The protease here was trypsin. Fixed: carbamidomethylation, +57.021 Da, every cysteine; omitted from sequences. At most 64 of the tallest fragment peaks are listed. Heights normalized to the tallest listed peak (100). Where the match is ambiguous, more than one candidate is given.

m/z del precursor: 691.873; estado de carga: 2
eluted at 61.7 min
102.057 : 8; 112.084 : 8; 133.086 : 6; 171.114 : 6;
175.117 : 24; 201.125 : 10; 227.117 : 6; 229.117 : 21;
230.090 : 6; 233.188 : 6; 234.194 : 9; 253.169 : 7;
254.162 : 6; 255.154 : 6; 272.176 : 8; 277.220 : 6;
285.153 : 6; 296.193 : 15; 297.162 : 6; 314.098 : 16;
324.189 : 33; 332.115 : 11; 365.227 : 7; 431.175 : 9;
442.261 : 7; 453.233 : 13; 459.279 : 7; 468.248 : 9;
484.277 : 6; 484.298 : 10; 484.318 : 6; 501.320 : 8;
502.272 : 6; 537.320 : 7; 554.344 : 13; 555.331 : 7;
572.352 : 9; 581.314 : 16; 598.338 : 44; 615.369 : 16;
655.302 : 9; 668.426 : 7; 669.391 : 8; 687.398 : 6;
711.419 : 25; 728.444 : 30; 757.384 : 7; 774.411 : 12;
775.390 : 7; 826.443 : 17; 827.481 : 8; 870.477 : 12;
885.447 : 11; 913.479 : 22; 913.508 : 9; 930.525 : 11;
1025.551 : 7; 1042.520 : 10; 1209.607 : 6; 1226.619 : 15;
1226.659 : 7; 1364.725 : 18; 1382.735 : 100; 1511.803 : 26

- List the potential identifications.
  (pyro)-QLVESDINGLRR
Match probability: 99%
Next best: none in contention

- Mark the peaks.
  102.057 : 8 n/a; 112.084 : 8 n/a; 133.086 : 6 n/a; 171.114 : 6 n/a;
175.117 : 24 y1; 201.125 : 10 n/a; 227.117 : 6 n/a; 229.117 : 21 n/a;
230.090 : 6 n/a; 233.188 : 6 n/a; 234.194 : 9 n/a; 253.169 : 7 n/a;
254.162 : 6 n/a; 255.154 : 6 n/a; 272.176 : 8 n/a; 277.220 : 6 n/a;
285.153 : 6 int ING; 296.193 : 15 a3; 297.162 : 6 n/a; 314.098 : 16 n/a;
324.189 : 33 b3; 332.115 : 11 n/a; 365.227 : 7 n/a; 431.175 : 9 int VESD;
442.261 : 7 n/a; 453.233 : 13 b4; 459.279 : 7 n/a; 468.248 : 9 n/a;
484.277 : 6 n/a; 484.298 : 10 y4-NH3; 484.318 : 6 n/a; 501.320 : 8 y4;
502.272 : 6 n/a; 537.320 : 7 n/a; 554.344 : 13 n/a; 555.331 : 7 n/a;
572.352 : 9 n/a; 581.314 : 16 n/a; 598.338 : 44 y5-NH3; 615.369 : 16 y5;
655.302 : 9 b6; 668.426 : 7 n/a; 669.391 : 8 n/a; 687.398 : 6 n/a;
711.419 : 25 y6-NH3; 728.444 : 30 y6; 757.384 : 7 n/a; 774.411 : 12 n/a;
775.390 : 7 n/a; 826.443 : 17 y7-NH3; 827.481 : 8 n/a; 870.477 : 12 n/a;
885.447 : 11 n/a; 913.479 : 22 y8-NH3; 913.508 : 9 n/a; 930.525 : 11 y8;
1025.551 : 7 n/a; 1042.520 : 10 y9-NH3; 1209.607 : 6 n/a; 1226.619 : 15 n/a;
1226.659 : 7 n/a; 1364.725 : 18 n/a; 1382.735 : 100 precursor; 1511.803 : 26 n/a

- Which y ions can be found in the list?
  y1, y4, y5, y6 and y8.